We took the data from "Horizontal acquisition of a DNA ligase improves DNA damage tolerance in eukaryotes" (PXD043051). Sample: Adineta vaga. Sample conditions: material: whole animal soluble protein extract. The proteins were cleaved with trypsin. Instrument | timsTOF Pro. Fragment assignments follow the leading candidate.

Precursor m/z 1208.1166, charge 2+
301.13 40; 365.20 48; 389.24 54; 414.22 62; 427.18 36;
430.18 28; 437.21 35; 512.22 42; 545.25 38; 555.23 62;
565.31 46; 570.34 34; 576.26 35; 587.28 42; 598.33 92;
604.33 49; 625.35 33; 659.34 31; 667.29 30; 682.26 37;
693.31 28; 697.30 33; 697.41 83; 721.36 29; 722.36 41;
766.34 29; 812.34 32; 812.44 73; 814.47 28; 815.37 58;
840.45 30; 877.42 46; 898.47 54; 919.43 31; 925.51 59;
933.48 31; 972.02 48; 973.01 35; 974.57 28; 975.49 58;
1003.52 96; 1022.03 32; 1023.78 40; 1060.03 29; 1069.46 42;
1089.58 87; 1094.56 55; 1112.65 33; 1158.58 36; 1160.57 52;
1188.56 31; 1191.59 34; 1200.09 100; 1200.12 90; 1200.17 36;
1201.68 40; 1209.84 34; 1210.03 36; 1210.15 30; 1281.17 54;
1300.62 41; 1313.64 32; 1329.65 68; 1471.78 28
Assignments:
mz,ion
301.13,b2+
414.22,b3+
570.34,a5+
598.33,b5+
697.41,b6+
812.44,b7+
925.51,y8-NH3+
975.49,b8+
Interpretation: YHIALVDYLPAGC(+57.02)EPLNTQLK
Confidence: 0.90
Modifications: carbamidomethylation on C13
Calculated mass: 2414.2304 Da
Precursor mass error: -4.9 ppm
Share of listed intensity explained: 17%
Cleavages seen: 6 of 20
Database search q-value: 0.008
Precursor neutral mass: 2414.219 Da